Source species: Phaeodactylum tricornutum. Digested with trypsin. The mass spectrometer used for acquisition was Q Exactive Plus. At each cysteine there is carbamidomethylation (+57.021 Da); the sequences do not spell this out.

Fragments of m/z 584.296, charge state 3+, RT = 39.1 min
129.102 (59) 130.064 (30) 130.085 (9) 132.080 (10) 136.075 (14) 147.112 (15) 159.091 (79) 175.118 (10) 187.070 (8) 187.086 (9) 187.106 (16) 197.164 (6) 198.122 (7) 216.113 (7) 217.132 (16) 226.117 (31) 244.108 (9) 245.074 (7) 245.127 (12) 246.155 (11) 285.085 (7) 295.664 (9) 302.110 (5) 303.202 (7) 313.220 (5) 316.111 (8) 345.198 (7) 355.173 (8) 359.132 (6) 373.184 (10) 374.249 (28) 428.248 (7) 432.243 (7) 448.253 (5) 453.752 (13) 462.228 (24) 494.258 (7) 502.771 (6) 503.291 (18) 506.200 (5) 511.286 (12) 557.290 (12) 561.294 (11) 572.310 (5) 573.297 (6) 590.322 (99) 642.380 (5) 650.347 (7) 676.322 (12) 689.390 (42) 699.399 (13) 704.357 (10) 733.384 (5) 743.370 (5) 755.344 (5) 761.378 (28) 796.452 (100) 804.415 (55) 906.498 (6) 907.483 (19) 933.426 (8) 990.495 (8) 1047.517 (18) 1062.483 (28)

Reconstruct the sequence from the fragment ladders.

The precursor ion at m/z 584.296 carries charge 3+, so its neutral mass is 1749.866 Da.

y series, read from the C-terminus, beginning at water plus a proton (19.018):
y1 147.112: +128.094 = K
y3 374.249: +227.137 = possibly A + R, or L/I + N, or Q + V (order not shown)
y4 503.291: +129.042 = E
y5 590.322: +87.031 = S
y6 689.390: +99.068 = V
y7 804.415: +115.025 = D
y8 990.495: +186.080 = W
y9 1047.517: +57.022 = G
Step from the last y ion to MH+: 703.36 = a gap, left open

The b ladder begins at 1.007 (a proton) and is read from the N-terminus:
b? 313.220: +312.213 = perhaps R + R
b? 428.248: +115.028 = D
b? 557.290: +129.042 = E
b? 704.357: +147.067 = F
b? 761.378: +57.021 = G
b? 1062.483: +301.105 = possibly D + W (order not shown)

Sequence with mass gaps: <312.213>DEFGWDVSE<227.137>K.

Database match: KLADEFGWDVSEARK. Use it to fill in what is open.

- KLA: calculated 312.216, observed 312.213
- AR: calculated 227.138, observed 227.137
Calculated mass 1749.869 Da; observed 1749.866 Da.

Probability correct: 99%
Explained peaks: y1-H2O at 129.102, y1-NH3 at 130.085, y1 at 147.112, immonium W at 159.091, int AD at 187.070, int VS at 187.106, int GW-CO at 216.113, int GW at 244.108, int DE at 245.074, y5^2 at 295.664, int WD at 302.110, b3 at 313.220, int ADE at 316.111, y6^2 at 345.198, int GWD at 359.132, y3 at 374.249, b4 at 428.248, y4 at 503.291, int FGWD at 506.200, b5 at 557.290, y5-H2O at 572.310, y5-NH3 at 573.297, y5 at 590.322, y6 at 689.390, b6 at 704.357, a7 at 733.384, b7-H2O at 743.370, y13^2 at 755.344, b7 at 761.378, y7 at 804.415, y8 at 990.495, y9 at 1047.517, b9 at 1062.483
Likely co-fragmented peptide: FPQPGPIEGVK (2+, m/z 584.82): b2 at 245.127, y3 at 303.202, b3 at 373.184, y4 at 432.243, y6 at 642.380, y7 at 699.399, y8 at 796.452